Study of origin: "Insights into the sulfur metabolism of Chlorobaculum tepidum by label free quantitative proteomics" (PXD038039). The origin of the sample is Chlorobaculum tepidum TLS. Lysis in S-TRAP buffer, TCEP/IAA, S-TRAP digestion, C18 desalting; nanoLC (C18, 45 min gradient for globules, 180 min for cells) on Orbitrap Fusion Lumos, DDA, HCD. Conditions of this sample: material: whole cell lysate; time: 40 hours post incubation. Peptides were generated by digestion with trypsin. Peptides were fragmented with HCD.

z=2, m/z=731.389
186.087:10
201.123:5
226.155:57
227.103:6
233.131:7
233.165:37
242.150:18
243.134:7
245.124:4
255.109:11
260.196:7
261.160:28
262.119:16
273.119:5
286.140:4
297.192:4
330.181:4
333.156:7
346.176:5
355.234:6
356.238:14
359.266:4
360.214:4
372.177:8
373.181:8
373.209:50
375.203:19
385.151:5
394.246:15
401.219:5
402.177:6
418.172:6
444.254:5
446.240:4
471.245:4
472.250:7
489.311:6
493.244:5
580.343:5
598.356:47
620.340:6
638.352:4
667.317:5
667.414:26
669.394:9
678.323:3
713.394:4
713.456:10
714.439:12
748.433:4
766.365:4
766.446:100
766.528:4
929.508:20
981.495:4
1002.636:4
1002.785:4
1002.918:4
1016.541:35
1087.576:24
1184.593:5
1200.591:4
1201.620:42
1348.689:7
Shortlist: {"IFNASYPAPKPEK": 0.99}
Chemical formula: C69H104N16O19 | Theoretical neutral mass: 1460.7664 Da | Cleavages seen: 9 of 12 | Protein match: Uncharacterized protein (CT0828, Q8KE62) | Residues: 157-169 | Termini: one end was not made by the enzyme | Order not fixed by the main ion series: P9-K10, P11-K13
Fragment ions: 766.446 = y7, 226.155 = int(PK), 373.209 = y3, 598.356 = y5, 1201.620 = y11, 233.165 = a2, 1016.541 = y9, 261.160 = b2, 1087.576 = y10, 929.508 = y8, 375.203 = b3, 262.119 = int(FN), 394.246 = int(PAPK), 255.109 = int(NAS-H2O), 186.087 = int(NA), 669.394 = y6, 1348.689 = y12, 333.156 = int(FNA), 620.340 = int(PAPKPE), 227.103 = int(PE), 580.343 = y5-H2O, 1184.593 = y11-NH3, 273.119 = int(NAS), 748.433 = y7-H2O, 446.240 = b4, 297.192 = int(APK), 678.323 = b6-H2O